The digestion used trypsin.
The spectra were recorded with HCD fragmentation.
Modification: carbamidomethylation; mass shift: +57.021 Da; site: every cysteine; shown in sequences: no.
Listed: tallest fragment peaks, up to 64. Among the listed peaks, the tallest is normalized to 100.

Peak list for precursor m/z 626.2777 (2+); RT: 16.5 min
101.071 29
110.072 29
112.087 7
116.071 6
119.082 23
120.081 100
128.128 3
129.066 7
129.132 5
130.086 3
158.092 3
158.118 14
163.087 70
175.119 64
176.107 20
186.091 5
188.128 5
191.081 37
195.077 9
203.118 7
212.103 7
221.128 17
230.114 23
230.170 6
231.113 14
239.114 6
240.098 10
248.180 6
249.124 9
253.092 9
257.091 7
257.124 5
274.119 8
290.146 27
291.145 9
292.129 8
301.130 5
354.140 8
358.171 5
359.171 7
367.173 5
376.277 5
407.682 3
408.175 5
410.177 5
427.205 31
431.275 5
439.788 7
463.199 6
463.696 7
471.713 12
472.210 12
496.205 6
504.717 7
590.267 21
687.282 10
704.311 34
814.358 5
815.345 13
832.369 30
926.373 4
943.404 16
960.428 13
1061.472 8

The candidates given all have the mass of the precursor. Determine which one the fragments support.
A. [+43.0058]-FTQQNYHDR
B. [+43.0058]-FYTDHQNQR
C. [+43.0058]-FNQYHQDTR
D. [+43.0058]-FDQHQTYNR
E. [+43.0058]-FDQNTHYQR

A ([+43.0058]-FTQQNYHDR).

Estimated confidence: almost certain, 99%
Ions assigned: y1 +R 175.119; y2 +D 290.146; y3 +H 427.205; y4 +Y 590.267; y5 +N 704.311; y6 +Q 832.369; y7 +Q 960.428; y8 +T 1061.472; b1 +[+43.0058]-F 191.081; b2 +T 292.129; y1-NH3 158.092; y3-NH3 410.177; y5-NH3 687.282; y6-H2O 814.358; y6-NH3 815.345; y6-H2O²⁺ 407.682; y6-NH3²⁺ 408.175; y7-NH3 943.404; y7-H2O²⁺ 471.713; b2-H2O 274.119; a1 163.087; internal TQ-H2O 212.103; internal TQ 230.114; internal HD 253.092; internal QQ 257.124; internal YH 301.130; internal TQQ 358.171; immonium Q 101.071; immonium H 110.072; immonium R-NH3 112.087; immonium F 120.081; y7-H2O²⁺ 13C 472.210